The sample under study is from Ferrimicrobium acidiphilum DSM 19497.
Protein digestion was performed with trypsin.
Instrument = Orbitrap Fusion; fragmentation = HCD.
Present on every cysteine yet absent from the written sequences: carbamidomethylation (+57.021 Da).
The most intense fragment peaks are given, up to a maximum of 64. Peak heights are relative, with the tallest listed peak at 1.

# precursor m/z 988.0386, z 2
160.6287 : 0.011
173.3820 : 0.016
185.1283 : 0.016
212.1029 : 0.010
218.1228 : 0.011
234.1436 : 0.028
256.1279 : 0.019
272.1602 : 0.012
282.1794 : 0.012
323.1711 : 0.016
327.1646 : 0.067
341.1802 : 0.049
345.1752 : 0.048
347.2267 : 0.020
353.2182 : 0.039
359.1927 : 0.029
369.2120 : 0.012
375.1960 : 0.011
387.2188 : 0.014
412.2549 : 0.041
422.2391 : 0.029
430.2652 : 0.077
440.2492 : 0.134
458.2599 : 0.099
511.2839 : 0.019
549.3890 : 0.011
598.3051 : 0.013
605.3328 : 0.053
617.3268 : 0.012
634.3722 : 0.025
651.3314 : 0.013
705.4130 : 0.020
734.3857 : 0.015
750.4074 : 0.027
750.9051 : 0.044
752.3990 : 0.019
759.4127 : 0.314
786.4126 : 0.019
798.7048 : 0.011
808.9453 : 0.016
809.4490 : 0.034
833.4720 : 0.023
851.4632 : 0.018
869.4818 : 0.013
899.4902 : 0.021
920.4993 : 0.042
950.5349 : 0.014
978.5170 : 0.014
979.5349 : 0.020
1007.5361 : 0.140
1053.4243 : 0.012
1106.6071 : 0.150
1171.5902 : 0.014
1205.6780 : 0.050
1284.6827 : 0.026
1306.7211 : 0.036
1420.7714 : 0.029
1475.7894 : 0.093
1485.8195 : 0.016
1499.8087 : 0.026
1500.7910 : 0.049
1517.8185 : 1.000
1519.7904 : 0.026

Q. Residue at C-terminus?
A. Lysine, K.

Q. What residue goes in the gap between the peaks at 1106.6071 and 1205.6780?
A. The observed gap, 99.0709, agrees with the residue mass of valine (V), 99.0684.

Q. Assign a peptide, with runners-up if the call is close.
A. IASSVPNTVVSSQASSIISK - 0.99

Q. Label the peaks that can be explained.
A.
185.13: b2
212.10: internal PN
234.14: y2
272.16: b3
341.18: b4-H2O
345.18: internal ASSV
347.23: y3
359.19: b4
430.27: a5
440.25: b5-H2O
458.26: b5
511.28: internal PNTVV
634.37: y6
705.41: y7
750.41: y15-H2O++
750.91: y15-NH3++
752.40: b8-H2O
759.41: y15++
808.95: y16++
833.47: y8
851.46: b9-H2O
869.48: b9
920.50: y9
950.53: b10-H2O
979.53: precursor-NH3++
1007.54: y10
1106.61: y11
1205.68: y12
1306.72: y13
1420.77: y14
1499.81: y15-H2O
1500.79: y15-NH3
1517.82: y15

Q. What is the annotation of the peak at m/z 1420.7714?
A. The peak at m/z 1420.7714 is y14: the last 14 residues (NTVVSSQASSIISK), charge 1+.